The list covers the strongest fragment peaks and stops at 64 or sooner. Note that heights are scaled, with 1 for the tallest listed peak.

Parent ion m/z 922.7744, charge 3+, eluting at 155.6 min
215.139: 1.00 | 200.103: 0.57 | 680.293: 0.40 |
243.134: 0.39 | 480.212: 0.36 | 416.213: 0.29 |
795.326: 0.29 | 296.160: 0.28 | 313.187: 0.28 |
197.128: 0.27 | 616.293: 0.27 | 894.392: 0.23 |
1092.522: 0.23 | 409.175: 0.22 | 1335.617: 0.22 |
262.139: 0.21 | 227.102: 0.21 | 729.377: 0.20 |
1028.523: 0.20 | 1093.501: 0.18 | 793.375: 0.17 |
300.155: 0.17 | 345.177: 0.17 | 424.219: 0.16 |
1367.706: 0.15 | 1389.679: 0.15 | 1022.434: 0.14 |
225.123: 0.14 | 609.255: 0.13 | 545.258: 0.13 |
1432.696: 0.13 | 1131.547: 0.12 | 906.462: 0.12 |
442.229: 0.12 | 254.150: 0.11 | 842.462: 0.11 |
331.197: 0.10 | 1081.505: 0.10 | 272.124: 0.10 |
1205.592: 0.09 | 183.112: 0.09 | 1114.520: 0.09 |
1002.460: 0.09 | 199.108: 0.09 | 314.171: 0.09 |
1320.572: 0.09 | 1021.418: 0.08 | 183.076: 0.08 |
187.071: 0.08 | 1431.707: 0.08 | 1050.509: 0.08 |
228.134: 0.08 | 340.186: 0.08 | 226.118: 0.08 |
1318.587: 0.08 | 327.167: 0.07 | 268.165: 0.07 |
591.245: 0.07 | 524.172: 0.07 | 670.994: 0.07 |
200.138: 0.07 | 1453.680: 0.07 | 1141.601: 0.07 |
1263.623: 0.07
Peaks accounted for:
  262.14 y2 +DK
  409.18 y3 +M[Oxidation]
  480.21 y4 +A
  609.26 y5 +E
  680.29 y6 +A
  793.38 y7 +I
  906.46 y8 +L
  1092.52 y10 +GE
  1431.71 y13 +PEI
  243.13 b2 +EI
  314.17 b3 +A
  442.23 b4 +Q
  1335.62 b13
  345.18 y3-CH4SO
  416.21 y4-CH4SO
  545.26 y5-CH4SO
  591.25 y5-H2O
  616.29 y6-CH4SO
  729.38 y7-CH4SO
  842.46 y8-CH4SO
  1028.52 y10-CH4SO
  1367.71 y13-CH4SO
  225.12 b2-H2O
  296.16 b3-H2O
  424.22 b4-H2O
  1318.59 b13-NH3
  215.14 a2
  187.07 int. GE
  199.11 int. PE-CO
  200.10 int. AQ
  200.14 int. QV-CO
  227.10 int. PE
  228.13 int. QV
  272.12 int. AEA
  300.16 int. EIG
  313.19 int. IAQ
  340.19 int. PEI
Peptide call: EIAQVGTISANNDPEIGELIAEAM[Oxidation]DK with a sodium ion in place of a proton (+21.982 Da); the site is not settled
ID confidence: highly likely

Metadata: The sample is from Chlorobaculum tepidum TLS. Recorded for this sample: material: whole cell lysate; time: 40 hours post incubation. The digesting enzyme was trypsin. Precursor fragmentation: HCD.